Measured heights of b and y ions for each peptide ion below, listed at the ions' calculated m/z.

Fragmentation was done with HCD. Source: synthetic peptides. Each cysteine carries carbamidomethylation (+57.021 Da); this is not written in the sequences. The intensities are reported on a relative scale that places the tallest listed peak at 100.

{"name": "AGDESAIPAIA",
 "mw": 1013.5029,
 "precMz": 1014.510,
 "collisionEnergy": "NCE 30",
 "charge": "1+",
 "MZ": [812.38, 741.34, 644.29, 531.20, 484.31, 460.17, 373.14, 371.23, 244.09, 203.14],
 "rel": [11, 7, 22, 97, 10, 16, 26, 100, 16, 24],
 "label": ["b9+", "b8+", "b7+", "b6+", "y5+", "b5+", "b4+", "y4+", "b3+", "y2+"]}

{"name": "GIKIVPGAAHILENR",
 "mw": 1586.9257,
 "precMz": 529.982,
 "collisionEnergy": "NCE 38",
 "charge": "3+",
 "MZ": [1176.65, 1077.58, 980.53, 923.51, 852.47, 807.51, 781.43, 736.47, 665.43, 645.37, 644.37, 588.83, 539.29, 531.29, 511.36, 490.77, 472.79, 462.26, 426.74, 418.20, 412.29, 391.22, 299.21, 289.16, 175.12, 171.11],
 "rel": [2, 32, 13, 4, 10, 5, 27, 2, 1, 12, 41, 13, 100, 48, 5, 13, 2, 5, 5, 9, 14, 16, 4, 22, 7, 3],
 "label": ["y11+", "y10+", "y9+", "y8+", "y7+", "b9+", "y6+", "b8+", "b7+", "y12++", "y5+", "y11++", "y10++", "y4+", "b5+", "y9++", "b10++", "y8++", "y7++", "y3+", "b4+", "y6++", "b3+", "y2+", "y1+", "b2+"]}

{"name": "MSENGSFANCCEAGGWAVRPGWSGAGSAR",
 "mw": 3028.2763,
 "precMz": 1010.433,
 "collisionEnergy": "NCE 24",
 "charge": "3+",
 "MZ": [1449.63, 1406.11, 1341.59, 1284.57, 1256.06, 1212.54, 1139.01, 1103.49, 1046.47, 966.45, 945.45, 886.43, 824.32, 821.91, 786.39, 757.88, 729.37, 636.33, 606.22, 600.82, 551.28, 519.19, 462.17, 390.21, 348.12, 219.08],
 "rel": [9, 10, 23, 44, 36, 68, 91, 100, 39, 27, 14, 19, 4, 31, 37, 7, 11, 26, 5, 12, 24, 7, 7, 4, 6, 5],
 "label": ["y28++", "y27++", "y26++", "y25++", "y24++", "y23++", "y22++", "y21++", "y20++", "y19++", "y10+", "y18++", "b8+", "y17++", "y16++", "y15++", "y14++", "y13++", "b6+", "y12++", "y11++", "b5+", "b4+", "y4+", "b3+", "b2+"]}

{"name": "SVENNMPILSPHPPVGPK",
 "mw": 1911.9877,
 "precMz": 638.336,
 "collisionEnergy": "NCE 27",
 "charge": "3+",
 "MZ": [1238.73, 1141.67, 1028.59, 915.50, 863.95, 828.47, 799.43, 742.41, 731.42, 685.39, 675.28, 619.87, 594.36, 571.34, 544.24, 514.80, 458.26, 430.19, 414.74, 366.21, 316.15, 301.19, 187.11],
 "rel": [16, 2, 9, 14, 39, 15, 22, 13, 2, 24, 4, 100, 16, 4, 3, 8, 7, 2, 5, 4, 6, 3, 29],
 "label": ["y12+", "y11+", "y10+", "y9+", "y16++", "y8+", "y15++", "y14++", "y7+", "y13++", "b6+", "y12++", "y6+", "y11++", "b5+", "y10++", "y9++", "b4+", "y8++", "y7++", "b3+", "y3+", "b2+"]}

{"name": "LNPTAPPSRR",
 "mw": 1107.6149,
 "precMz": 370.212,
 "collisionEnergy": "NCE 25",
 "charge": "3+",
 "MZ": [683.39, 612.36, 515.30, 498.27, 441.25, 392.72, 342.20, 306.68, 228.13, 175.12],
 "rel": [1, 3, 1, 6, 100, 12, 8, 10, 11, 3],
 "label": ["y6+", "y5+", "y4+", "y9++", "y8++", "y7++", "y6++", "y5++", "b2+", "y1+"]}

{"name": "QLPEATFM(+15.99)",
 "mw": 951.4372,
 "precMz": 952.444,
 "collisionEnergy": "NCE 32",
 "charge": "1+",
 "MZ": [824.39, 787.40, 711.30, 640.33, 614.25, 539.28, 485.21, 468.25, 414.17, 339.20, 313.12, 242.15, 166.05],
 "rel": [4, 3, 100, 5, 3, 7, 17, 2, 19, 6, 53, 12, 36],
 "label": ["y7+", "b7+", "y6+", "b6+", "y5+", "b5+", "y4+", "b4+", "y3+", "b3+", "y2+", "b2+", "y1+"]}

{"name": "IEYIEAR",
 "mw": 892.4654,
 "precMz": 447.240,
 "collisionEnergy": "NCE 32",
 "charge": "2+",
 "MZ": [780.39, 651.35, 488.28, 406.20, 375.20, 246.16, 243.13, 175.12],
 "rel": [45, 100, 21, 5, 16, 30, 26, 15],
 "label": ["y6+", "y5+", "y4+", "b3+", "y3+", "y2+", "b2+", "y1+"]}